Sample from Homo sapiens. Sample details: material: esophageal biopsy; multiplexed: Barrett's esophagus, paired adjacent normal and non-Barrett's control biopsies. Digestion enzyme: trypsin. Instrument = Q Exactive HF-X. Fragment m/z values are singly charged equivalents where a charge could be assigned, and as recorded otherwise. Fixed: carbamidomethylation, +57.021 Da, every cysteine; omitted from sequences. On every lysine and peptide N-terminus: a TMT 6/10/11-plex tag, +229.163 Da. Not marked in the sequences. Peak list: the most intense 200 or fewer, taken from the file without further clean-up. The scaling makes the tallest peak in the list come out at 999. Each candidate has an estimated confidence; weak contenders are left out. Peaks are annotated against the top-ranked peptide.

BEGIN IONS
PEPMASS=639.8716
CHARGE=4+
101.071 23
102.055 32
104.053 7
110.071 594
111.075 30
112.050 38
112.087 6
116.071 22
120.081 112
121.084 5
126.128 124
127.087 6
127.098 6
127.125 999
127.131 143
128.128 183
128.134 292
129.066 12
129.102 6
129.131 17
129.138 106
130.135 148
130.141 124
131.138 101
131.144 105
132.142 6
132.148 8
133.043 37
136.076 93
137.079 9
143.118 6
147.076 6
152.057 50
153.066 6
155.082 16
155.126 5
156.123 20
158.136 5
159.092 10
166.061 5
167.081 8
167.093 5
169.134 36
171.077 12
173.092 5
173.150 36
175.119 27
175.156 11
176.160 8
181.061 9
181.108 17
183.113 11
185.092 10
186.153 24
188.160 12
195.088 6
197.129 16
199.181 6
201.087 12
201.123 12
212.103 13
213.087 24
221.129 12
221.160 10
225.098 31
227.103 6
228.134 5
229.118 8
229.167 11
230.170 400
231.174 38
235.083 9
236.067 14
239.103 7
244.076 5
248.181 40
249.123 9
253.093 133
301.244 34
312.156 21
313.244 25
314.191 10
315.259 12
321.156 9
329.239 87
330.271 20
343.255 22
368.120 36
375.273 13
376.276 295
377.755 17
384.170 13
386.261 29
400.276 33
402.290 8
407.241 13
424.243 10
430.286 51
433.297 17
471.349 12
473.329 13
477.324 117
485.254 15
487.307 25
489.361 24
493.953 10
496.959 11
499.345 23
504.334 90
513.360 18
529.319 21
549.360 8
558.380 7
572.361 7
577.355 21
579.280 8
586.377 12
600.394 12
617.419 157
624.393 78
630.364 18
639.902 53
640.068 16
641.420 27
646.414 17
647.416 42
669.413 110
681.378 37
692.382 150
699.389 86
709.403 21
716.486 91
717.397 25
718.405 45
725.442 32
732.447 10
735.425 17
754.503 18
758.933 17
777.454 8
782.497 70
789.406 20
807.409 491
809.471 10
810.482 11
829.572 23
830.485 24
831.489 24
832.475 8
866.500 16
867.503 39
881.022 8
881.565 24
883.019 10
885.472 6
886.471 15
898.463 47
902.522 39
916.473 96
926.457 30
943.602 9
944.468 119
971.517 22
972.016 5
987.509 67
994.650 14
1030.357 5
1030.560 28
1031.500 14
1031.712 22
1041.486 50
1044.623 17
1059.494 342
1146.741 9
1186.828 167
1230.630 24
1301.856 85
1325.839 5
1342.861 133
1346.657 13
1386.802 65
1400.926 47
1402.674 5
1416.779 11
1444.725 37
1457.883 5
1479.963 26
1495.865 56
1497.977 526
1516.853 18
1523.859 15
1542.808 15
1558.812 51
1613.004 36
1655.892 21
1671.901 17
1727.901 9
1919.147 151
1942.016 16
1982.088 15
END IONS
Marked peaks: 376.276 = y1+ +K | 504.334 = y2+ +Q | 617.419 = y3+ +L | 716.486 = y4+ +V | 829.572 = y5+ +I | 1186.828 = y6+ +K | 1301.856 = y7+ +D | 1400.926 = y8+ +V | 1497.977 = y9+ +P | 1613.004 = y10+ +D | 329.239 = b1+ +V | 430.286 = b2+ +T | 577.355 = b3+ +F | 692.382 = b4+ +D | 807.409 = b5+ +D | 944.468 = b6+ +H | 1059.494 = b7+ +D | 1727.901 = b11+ | 487.307 = y2-NH3+ | 600.394 = y3-NH3+ | 1479.963 = y9-H2O+ | 789.406 = b5-H2O+ | 926.457 = b6-H2O+ | 1041.486 = b7-H2O+ | 301.244 = a1+ | 402.290 = a2+ | 549.360 = a3+ | 916.473 = a6+ | 1031.500 = a7+ | 169.134 = int(PV-CO) | 185.092 = int(DP-CO) | 197.129 = int(PV) | 213.087 = int(DP) | 221.129 = int(TF-CO) | 225.098 = int(DH-CO) | 249.123 = int(TF) | 253.093 = int(DH) | 312.156 = int(DPV) | 368.120 = int(DDH) | 471.349 = int(KI) | 572.361 = int(VDK) | 586.377 = int(DKI) | 669.413 = int(PVDK) | 782.497 = int(PVDKI) | 881.565 = int(PVDKIV) | 101.071 = Imm-Q | 110.071 = Imm-H | 120.081 = Imm-F | 230.170 = whole tag | 126.128 = tag reporter | 127.125 = tag reporter | 127.131 = tag reporter | 128.128 = tag reporter | 128.134 = tag reporter | 129.131 = tag reporter | 129.138 = tag reporter | 130.135 = tag reporter | 130.141 = tag reporter | 131.138 = tag reporter | 131.144 = tag reporter | 111.075 = Imm-H M+1 | 121.084 = Imm-F M+1 | 132.142 = tag reporter M+1 | 132.148 = tag reporter M+1 | 231.174 = whole tag M+1
Candidates: {"VTFDDHDPVDKIVLQK": "99%"}
Bond coverage: 15 of 15; Protein: Heterogeneous nuclear ribonucleoproteins A2/B1 (HNRNPA2B1, P22626); Cleavage: one end was not made by the enzyme